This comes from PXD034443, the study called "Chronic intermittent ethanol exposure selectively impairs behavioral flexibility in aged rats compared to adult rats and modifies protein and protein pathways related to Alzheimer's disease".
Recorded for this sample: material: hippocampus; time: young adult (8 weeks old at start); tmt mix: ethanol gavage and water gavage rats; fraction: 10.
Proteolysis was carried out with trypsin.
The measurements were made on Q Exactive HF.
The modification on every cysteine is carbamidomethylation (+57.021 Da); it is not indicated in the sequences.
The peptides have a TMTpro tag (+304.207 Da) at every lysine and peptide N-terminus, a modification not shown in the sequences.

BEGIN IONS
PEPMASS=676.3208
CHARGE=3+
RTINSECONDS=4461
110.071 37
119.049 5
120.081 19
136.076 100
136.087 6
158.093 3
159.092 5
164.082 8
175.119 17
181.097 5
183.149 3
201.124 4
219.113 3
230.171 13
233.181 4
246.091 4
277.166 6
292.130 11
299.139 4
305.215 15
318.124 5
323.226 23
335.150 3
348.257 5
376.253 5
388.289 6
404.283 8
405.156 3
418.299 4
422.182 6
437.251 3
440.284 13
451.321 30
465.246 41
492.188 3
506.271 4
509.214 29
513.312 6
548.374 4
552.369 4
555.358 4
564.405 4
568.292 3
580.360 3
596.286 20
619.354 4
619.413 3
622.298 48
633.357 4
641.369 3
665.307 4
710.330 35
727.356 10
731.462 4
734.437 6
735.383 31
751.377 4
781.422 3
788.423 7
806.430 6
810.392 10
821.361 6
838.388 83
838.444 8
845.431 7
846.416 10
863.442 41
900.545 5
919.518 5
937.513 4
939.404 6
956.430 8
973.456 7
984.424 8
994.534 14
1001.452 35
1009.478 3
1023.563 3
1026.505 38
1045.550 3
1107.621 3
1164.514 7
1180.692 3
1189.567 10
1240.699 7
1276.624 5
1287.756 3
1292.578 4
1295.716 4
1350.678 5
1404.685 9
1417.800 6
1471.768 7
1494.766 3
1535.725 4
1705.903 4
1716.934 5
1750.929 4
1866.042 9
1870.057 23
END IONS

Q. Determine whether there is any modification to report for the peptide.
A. The answer is no.

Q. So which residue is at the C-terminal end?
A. R, arginine.

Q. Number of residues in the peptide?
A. 13 residues in total.

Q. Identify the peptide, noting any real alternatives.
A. CMNQYYQILSSCR - firm, 99%

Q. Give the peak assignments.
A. 175.119 [y1], 335.150 [y2], 422.182 [y3], 509.214 [y4], 622.298 [y5], 735.383 [y6], 863.442 [y7], 1026.505 [y8], 1189.567 [y9], 465.246 [b1], 596.286 [b2], 710.330 [b3], 838.388 [b4], 1001.452 [b5], 1164.514 [b6], 1292.578 [b7], 158.093 [y1-NH3], 318.124 [y2-NH3], 405.156 [y3-NH3], 492.188 [y4-NH3], 845.431 [y7-H2O], 846.416 [y7-NH3], 1009.478 [y8-NH3], 821.361 [b4-NH3], 984.424 [b5-NH3], 437.251 [a1], 568.292 [a2], 810.392 [a4], 973.456 [a5], 201.124 [internal-LS], 246.091 [internal-MN], 292.130 [internal-QY], 136.076 [imm(Y)], 305.215 [whole tag]

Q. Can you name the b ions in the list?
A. b1, b2, b3, b4, b5, b6 and b7.

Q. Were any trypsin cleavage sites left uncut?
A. Missed sites: 0.

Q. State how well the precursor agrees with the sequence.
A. The expected m/z is 676.3205, making the error +0.5 ppm.

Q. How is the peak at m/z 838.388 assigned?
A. The ion observed at m/z 838.388 is b4. It represents the first 4 residues (CMNQ), charge 1+.